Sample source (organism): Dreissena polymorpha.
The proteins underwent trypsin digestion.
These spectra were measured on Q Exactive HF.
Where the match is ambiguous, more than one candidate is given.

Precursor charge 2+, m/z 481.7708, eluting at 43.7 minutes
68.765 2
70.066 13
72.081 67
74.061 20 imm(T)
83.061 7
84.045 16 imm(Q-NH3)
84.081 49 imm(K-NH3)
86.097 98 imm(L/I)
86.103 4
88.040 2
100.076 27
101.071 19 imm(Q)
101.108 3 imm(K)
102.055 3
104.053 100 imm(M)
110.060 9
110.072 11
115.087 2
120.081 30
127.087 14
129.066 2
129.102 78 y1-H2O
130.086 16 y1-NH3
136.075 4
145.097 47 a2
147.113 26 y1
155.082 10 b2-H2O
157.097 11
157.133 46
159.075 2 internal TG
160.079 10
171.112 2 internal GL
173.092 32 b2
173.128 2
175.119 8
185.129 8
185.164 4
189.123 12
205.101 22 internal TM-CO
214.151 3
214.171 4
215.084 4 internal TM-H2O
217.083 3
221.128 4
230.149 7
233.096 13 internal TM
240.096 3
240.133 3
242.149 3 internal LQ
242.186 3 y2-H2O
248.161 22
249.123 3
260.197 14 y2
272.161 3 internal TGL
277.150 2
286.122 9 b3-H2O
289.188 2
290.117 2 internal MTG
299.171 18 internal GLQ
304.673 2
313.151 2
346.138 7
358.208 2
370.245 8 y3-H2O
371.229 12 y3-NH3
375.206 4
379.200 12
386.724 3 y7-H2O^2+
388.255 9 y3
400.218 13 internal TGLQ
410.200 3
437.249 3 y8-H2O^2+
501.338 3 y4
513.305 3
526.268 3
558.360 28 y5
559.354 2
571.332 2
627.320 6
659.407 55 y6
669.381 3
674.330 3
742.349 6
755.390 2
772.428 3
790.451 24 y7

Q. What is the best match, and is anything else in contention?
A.
1. ATMTGLQLK (99%)

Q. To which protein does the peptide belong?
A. Uncharacterized protein (DPMN_138165, A0A9D4G6M0), residues 79 to 87.

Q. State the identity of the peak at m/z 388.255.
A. mz=388.255; ion=y3; description=the last 3 residues (QLK), charge 1+